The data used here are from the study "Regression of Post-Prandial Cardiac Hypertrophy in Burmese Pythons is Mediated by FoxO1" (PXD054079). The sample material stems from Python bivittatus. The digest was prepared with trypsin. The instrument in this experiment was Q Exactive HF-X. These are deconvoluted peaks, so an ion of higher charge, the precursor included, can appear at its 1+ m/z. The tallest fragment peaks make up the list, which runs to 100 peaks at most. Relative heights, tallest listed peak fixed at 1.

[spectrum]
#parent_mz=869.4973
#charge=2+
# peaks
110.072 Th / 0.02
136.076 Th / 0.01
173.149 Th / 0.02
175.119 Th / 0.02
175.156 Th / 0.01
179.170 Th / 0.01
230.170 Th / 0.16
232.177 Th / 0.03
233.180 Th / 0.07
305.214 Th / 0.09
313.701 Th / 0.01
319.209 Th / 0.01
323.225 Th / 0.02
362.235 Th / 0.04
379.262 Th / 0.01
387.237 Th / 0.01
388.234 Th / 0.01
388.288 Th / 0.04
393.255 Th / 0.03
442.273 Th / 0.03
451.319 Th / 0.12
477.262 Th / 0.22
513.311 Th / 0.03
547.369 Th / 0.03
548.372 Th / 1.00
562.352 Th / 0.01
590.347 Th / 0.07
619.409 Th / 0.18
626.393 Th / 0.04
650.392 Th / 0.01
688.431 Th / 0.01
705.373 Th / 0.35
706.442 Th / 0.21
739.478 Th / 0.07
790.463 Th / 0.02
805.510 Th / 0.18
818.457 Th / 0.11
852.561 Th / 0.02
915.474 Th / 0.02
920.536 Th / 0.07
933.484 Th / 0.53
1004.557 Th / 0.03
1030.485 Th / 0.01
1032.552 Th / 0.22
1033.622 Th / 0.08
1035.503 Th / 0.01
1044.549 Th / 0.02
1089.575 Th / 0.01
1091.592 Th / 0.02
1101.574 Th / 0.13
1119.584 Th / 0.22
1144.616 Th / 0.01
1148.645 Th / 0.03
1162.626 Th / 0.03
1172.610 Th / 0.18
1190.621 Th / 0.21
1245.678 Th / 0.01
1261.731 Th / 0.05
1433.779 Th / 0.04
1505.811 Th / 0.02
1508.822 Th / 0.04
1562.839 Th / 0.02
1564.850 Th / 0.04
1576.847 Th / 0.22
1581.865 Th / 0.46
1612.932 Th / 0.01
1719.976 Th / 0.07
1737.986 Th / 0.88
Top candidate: [TMTpro]-GDLDLDVSAPK[TMTpro] 99%
Modifications: a TMTpro tag on the N-terminus and a TMTpro tag on K11 | Monoisotopic mass: 1736.9806 Da | Precursor mass error: -0.3 ppm | Intensity explained: 75% | Bond coverage: 10 of 10 | Source protein: LOW QUALITY PROTEIN: neuroblast differentiation-associated protein AHNAK-like (LOC103063636, A0A9F5N5L0) | Protein positions: 2935-2945 | Measured neutral mass: 1736.980 Da | Stretches of unproven order: none
Identified fragments:
305.214 tag ion
362.235 b1+
451.319 y1+
477.262 b2+
548.372 y2+
562.352 a3+
590.347 b3+
619.409 y3+
688.431 y4-H2O+
705.373 b4+
706.442 y4+
790.463 a5+
805.510 y5+
818.457 b5+
915.474 b6-H2O+
920.536 y6+
933.484 b6+
1004.557 a7+
1032.552 b7+
1033.622 y7+
1091.592 a8+
1101.574 b8-H2O+
1119.584 b8+
1148.645 y8+
1162.626 a9+
1172.610 b9-H2O+
1190.621 b9+
1261.731 y9+
1737.986 precursor+